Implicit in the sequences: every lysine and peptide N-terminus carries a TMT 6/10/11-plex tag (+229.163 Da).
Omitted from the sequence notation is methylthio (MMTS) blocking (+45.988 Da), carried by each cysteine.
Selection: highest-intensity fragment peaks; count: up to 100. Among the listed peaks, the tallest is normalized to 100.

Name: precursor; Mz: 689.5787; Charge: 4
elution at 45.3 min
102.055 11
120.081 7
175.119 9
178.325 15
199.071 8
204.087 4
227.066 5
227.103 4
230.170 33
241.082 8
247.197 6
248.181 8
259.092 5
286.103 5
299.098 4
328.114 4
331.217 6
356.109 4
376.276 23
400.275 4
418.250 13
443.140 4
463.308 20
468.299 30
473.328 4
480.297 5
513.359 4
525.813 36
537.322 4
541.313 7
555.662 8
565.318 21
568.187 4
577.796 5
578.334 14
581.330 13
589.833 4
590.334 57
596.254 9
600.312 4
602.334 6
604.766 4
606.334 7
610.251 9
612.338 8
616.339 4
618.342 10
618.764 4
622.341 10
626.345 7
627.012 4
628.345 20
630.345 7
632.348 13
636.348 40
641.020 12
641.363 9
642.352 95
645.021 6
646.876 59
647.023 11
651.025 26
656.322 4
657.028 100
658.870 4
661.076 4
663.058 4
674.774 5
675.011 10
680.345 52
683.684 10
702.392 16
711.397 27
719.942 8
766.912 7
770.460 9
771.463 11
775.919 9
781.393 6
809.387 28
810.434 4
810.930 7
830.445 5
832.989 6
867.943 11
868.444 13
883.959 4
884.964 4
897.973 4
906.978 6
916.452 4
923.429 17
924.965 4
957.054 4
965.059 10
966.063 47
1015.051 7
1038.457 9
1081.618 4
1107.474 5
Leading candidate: TSFDENDS[Phospho]EELEDKDSK (confident)
Chemical formula: C104[13C]12H183N23[15N]3O48P
Mass error: +4.6 ppm
Explained intensity: 44%
Organism: Mus musculus
Annotated peaks:
  102.055 immonium E
  120.081 immonium F
  230.170 tag ion
  331.217 b1+
  376.276 y1+
  418.250 b2+
  463.308 y2+
  468.299 y4++
  525.813 y5++
  537.322 a3+
  565.318 b3+
  578.334 y3+
  581.330 y6-H2O++
  590.334 y6++
  602.334 internal EDK
  646.876 y7++
  680.345 b4+
  702.392 y8-H2O++
  711.397 y8++
  766.912 y9-H2O++
  775.919 y9++
  781.393 a5+
  809.387 b5+
  810.434 y10-H3PO4++
  810.930 y10-H3PO4++ 13C
  867.943 y11-H3PO4++
  868.444 y11-H3PO4++ 13C
  923.429 b6+
  924.965 y12-H3PO4++
  1038.457 b7+
  1107.474 b8-H3PO4+

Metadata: Sampled organism(s): Mus musculus. Proteins were subjected to digestion with trypsin. Note that the instrument was Orbitrap Fusion Lumos.